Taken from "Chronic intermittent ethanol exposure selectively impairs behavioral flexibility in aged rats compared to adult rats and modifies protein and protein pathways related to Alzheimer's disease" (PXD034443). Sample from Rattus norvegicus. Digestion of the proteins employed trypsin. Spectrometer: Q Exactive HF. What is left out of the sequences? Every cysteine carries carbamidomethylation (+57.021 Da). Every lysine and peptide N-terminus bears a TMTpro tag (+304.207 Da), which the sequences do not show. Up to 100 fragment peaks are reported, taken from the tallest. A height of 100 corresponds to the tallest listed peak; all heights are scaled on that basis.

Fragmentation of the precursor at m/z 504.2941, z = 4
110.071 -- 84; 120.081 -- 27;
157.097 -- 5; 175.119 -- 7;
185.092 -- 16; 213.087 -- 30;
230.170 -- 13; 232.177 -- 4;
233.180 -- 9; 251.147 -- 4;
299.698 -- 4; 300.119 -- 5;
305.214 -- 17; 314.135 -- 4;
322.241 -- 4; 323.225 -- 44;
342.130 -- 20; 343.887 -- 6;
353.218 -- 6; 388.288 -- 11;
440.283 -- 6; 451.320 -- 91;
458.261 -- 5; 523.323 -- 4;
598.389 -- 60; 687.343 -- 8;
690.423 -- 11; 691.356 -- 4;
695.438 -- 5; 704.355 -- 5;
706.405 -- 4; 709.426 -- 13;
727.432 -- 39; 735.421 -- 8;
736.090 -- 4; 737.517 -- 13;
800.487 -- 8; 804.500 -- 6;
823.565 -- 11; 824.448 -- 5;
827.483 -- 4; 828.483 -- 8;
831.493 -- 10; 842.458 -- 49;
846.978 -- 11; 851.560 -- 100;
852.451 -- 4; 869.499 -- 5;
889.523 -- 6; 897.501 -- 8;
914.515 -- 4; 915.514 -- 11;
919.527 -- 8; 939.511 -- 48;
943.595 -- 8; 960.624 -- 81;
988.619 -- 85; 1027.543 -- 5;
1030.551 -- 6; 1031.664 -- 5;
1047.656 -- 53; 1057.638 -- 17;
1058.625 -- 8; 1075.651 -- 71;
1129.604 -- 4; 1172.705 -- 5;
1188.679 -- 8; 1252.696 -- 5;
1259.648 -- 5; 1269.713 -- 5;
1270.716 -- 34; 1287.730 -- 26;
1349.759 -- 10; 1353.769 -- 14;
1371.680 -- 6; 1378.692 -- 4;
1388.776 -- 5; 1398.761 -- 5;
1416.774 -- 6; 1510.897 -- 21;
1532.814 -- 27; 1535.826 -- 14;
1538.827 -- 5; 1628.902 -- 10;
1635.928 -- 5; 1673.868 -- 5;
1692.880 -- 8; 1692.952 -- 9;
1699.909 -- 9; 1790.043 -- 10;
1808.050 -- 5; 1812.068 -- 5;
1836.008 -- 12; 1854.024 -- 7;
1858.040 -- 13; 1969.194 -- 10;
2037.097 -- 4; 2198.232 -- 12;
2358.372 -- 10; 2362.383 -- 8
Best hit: KNHSPDEFK, probability 0.99
Modifications: only the fixed ones; Elemental formula: C72[13C]21H147N17[15N]6O25; Monoisotopic mass: 2013.1465 Da; Share of listed intensity explained: 63%; Cleavages seen: 8 of 8; From protein: Enoyl-[acyl-carrier-protein] reductase, mitochondrial (Mecr, Q9Z311); Protein positions: 317-325; Species: Rattus norvegicus; Precursor neutral mass: 2013.147 Da; Order taken from the database: none
Peaks accounted for: 110.071 [immonium H] | 120.081 [immonium F] | 157.097 [internal SP-CO] | 185.092 [internal SP] | 213.087 [internal PD] | 299.698 [y2^2] | 300.119 [internal SPD] | 305.214 [tag ion] | 342.130 [internal PDE] | 451.320 [y1] | 598.389 [y2] | 709.426 [y3-H2O] | 727.432 [y3] | 737.517 [b1] | 823.565 [a2] | 824.448 [y4-H2O] | 842.458 [y4] | 851.560 [b2] | 939.511 [y5] | 960.624 [a3] | 988.619 [b3] | 1047.656 [a4] | 1057.638 [b4-H2O] | 1058.625 [b4-NH3] | 1075.651 [b4] | 1172.705 [b5] | 1269.713 [b6-H2O] | 1287.730 [b6] | 1388.776 [a7] | 1398.761 [b7-H2O] | 1416.774 [b7]